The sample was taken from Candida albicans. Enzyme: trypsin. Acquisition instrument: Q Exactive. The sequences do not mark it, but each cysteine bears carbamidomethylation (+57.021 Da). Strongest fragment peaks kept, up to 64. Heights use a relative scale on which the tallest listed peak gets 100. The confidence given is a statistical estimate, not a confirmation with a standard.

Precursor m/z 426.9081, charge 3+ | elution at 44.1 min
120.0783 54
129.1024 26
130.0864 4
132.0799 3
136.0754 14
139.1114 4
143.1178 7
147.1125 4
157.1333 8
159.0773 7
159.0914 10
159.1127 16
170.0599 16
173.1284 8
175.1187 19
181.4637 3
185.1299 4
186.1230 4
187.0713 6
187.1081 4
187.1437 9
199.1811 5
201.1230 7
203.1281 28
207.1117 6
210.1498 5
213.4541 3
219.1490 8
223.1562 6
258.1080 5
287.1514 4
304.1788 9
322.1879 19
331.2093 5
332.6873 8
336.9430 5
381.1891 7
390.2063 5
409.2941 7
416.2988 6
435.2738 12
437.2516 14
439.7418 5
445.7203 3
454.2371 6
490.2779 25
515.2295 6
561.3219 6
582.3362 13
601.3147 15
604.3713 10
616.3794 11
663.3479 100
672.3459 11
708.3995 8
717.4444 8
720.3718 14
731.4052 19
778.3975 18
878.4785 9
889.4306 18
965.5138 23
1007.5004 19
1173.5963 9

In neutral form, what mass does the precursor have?
1277.702 Da, which is the difference m/z − 1.00728 multiplied by 3.

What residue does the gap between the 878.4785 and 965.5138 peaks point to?
Measured gap 87.0353 versus residue mass 87.0320: a match to serine (S).

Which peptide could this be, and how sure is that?
1. VTLSFDAELKR	firm, 99%

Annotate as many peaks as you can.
{"imm F": 120.0783, "a2": 173.1284, "y1": 175.1187, "b2": 201.1230, "y3": 416.2988, "y7^2": 439.7418, "y5": 616.3794, "b6": 663.3479, "y6": 731.4052, "y7": 878.4785, "y8": 965.5138}

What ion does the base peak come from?
m/z 663.3479 = b6; the first 6 residues (VTLSFD), charge 1+.

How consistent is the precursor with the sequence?
Calculated m/z: 426.9066; error: +3.5 ppm.

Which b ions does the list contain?
b2 and b6.

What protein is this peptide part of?
Ribosomal RNA small subunit methyltransferase NEP1 (NEP1, Q9P8P7), residues 193 to 203 (other genes whose proteins hold it: 1).